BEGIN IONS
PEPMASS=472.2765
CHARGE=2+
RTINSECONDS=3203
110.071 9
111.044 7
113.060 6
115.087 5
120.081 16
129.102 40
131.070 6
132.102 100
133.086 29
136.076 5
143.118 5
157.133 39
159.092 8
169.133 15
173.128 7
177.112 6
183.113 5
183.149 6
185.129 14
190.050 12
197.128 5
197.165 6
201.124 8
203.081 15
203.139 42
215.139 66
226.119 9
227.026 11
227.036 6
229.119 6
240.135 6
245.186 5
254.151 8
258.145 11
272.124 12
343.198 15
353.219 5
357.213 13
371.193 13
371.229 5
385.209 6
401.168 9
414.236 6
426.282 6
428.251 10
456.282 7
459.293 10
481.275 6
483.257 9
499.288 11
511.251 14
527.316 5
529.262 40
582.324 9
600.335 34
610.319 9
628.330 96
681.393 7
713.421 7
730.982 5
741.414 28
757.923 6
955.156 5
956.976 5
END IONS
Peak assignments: 132.102 y1 +L; 203.139 y2 +A; 258.145 b2 +KE; 357.213 b3 +V; 414.236 b4 +G; 529.262 b5 +D; 628.330 b6 +V; 741.414 b7 +I; 185.129 y2-H2O; 240.135 b2-H2O; 511.251 b5-H2O; 610.319 b6-H2O; 600.335 a6; 713.421 a7; 272.124 internal VGD; 371.193 internal VGDV; 385.209 internal GDVI; 401.168 internal EVGD
Match: KEVGDVIAL
Match confidence: 0.99
PTMs: none
Chemical formula: C42H74N10O14
Precursor mass error: -0.2 ppm
Protein match: Protein Aster-A (GRAMD1A, Q96CP6)
Residues: 243-251
Taxon: Homo sapiens
Observed mass: 942.538 Da
Residues whose order the peaks leave open: K1-E2

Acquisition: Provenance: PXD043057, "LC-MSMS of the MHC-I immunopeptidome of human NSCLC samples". The specimen is from Homo sapiens. Recorded for this sample: material: lung tumor tissue; clinical group: non-small cell lung carcinoma; extract: MHC class I immunoprecipitation (W6/32), eluted peptides. Enzyme field: none; sample not digested. Data acquired on orbitrap.